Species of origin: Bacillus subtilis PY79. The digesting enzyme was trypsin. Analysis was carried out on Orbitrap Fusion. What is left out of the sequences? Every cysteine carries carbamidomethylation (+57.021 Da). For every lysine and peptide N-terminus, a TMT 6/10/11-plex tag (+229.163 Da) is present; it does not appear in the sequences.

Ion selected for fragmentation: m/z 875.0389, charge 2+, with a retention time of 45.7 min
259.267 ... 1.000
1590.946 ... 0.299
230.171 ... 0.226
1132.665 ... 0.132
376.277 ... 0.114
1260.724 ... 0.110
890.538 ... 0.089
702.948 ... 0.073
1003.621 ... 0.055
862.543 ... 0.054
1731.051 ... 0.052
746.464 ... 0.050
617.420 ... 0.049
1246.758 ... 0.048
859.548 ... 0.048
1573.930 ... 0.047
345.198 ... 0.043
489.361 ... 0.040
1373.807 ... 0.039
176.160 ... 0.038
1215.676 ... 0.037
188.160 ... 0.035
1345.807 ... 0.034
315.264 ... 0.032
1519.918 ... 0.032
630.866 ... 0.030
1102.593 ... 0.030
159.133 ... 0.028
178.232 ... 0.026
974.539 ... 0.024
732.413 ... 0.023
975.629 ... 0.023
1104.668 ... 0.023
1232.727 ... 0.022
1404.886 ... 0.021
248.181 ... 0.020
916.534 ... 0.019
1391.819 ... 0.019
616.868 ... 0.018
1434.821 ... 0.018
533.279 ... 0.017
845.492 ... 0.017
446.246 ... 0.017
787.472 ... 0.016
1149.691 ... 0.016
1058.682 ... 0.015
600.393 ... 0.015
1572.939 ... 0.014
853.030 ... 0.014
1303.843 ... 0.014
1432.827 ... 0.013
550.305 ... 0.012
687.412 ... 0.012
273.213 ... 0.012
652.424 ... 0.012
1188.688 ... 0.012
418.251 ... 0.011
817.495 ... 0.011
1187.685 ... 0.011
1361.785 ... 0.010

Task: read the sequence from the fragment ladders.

Precursor m/z = 875.0389, charge = 2+, neutral mass = 1748.063 Da.

The y-ion series, read from the C-terminus, with a start of 19.018 (water plus a proton):
y1 376.277: +357.259 = K(+229.16)
y2 489.361: +113.084 = L/I
y3 617.420: +128.059 = Q
y4 746.464: +129.044 = E
y5 859.548: +113.084 = L/I
y7 1303.843: +444.295 = a gap, perhaps K(+229.16) + S
y8 1404.886: +101.043 = T
Spacing between the final y ion and MH+: 344.18 = D with the terminal +229.16

Start at 1.007 (a proton) and follow the b series from the N-terminus:
b1 345.198: +344.191 = D with the terminal +229.16
b2 446.246: +101.048 = T
b3 533.279: +87.033 = S
b4 890.538: +357.259 = K(+229.16)
b5 1003.621: +113.083 = L/I
b6 1132.665: +129.044 = E
b7 1260.724: +128.059 = Q
b8 1373.807: +113.083 = L/I
Spacing between the final b ion and MH+ minus water: 357.25 = K(+229.16)

Peptide: DTSKLEQIK | calculated mass: 1748.065 Da. The ladders do not distinguish L from I.

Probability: 99%
Ions assigned: y1 at 376.28; y2 at 489.36; y3 at 617.42; y4 at 746.46; y5 at 859.55; y7 at 1303.84; y7²⁺ at 652.42; y8 at 1404.89; y8²⁺ at 702.95; b1 at 345.20; b2 at 446.25; b3 at 533.28; b4 at 890.54; b5 at 1003.62; b6 at 1132.67; b7 at 1260.72; b7²⁺ at 630.87; b8 at 1373.81; b8²⁺ at 687.41; y3-NH3 at 600.39; a2 at 418.25; a4 at 862.54; a5 at 975.63; a6 at 1104.67; a7 at 1232.73; a8 at 1345.81; cleaved tag at 230.17